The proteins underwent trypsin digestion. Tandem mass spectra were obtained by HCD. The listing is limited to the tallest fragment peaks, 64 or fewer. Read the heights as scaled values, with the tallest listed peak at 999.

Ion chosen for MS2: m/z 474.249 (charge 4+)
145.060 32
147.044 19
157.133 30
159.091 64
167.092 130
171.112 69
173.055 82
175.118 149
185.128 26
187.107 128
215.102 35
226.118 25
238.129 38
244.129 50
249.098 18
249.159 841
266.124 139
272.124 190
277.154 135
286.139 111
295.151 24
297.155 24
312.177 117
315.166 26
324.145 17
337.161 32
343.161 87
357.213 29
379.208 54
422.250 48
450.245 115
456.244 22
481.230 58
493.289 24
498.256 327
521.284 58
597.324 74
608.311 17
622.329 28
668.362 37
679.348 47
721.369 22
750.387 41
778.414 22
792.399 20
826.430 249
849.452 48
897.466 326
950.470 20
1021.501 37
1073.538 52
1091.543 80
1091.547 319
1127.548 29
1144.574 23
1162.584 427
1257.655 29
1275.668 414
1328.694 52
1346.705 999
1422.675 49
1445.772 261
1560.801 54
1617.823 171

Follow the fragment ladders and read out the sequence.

Given a precursor m/z of 474.249 and a charge of 4+, the neutral mass equals 1892.967 Da.

Series: y; read from: C-terminus; start: water plus a proton (19.018):
y1 175.118: +156.100 = R
y2 312.177: +137.059 = H
y3 498.256: +186.079 = W
y4 597.324: +99.068 = V
y5 668.362: +71.038 = A
y7 826.430: +158.068 = a gap consistent with A + S, or G + T
y8 897.466: +71.036 = A
y9 1091.547: +194.081 = H(+57.02)
y10 1162.584: +71.037 = A
y11 1275.668: +113.084 = L/I
y12 1346.705: +71.037 = A
y13 1445.772: +99.067 = V
y14 1560.801: +115.029 = D
y15 1617.823: +57.022 = G
MH+ exceeds the last y ion by 276.15, corresponding to a gap consistent with L/I + Y

Result: {276.15}GDVALAH[+57.0215]A{158.068}AVWHR, incomplete where a mass is shown. I and L are not distinguished.

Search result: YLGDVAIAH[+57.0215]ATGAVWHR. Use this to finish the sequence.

- YL: calculated 276.147, observed 276.15
- TG: calculated 158.069, observed 158.068
The peptide's calculated mass is 1892.965 Da.

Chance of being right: 90%
Matched peaks: internal GD-CO at 145.060, internal AI-CO at 157.133, imm W at 159.091, internal LG at 171.112, internal GD at 173.055, y1 at 175.118, internal AI at 185.128, internal DV-CO at 187.107, internal DV at 215.102, internal AH[+57.0215]-CO at 238.129, a2 at 249.159, internal AH[+57.0215] at 266.124, internal GDV at 272.124, b2 at 277.154, internal LGD at 286.139, y2-NH3 at 295.151, y2 at 312.177, internal WH at 324.145, internal AH[+57.0215]A at 337.161, internal GDVA at 343.161, internal IAH[+57.0215] at 379.208, internal AIAH[+57.0215] at 450.245, y3-NH3 at 481.230, y3 at 498.256, y4 at 597.324, y5 at 668.362, y7 at 826.430, y8 at 897.466, y9-H2O at 1073.538, y9 at 1091.547, y10-H2O at 1144.574, y10 at 1162.584, y11-H2O at 1257.655, y11 at 1275.668, y12-H2O at 1328.694, y12 at 1346.705, y13 at 1445.772, y14 at 1560.801, y15 at 1617.823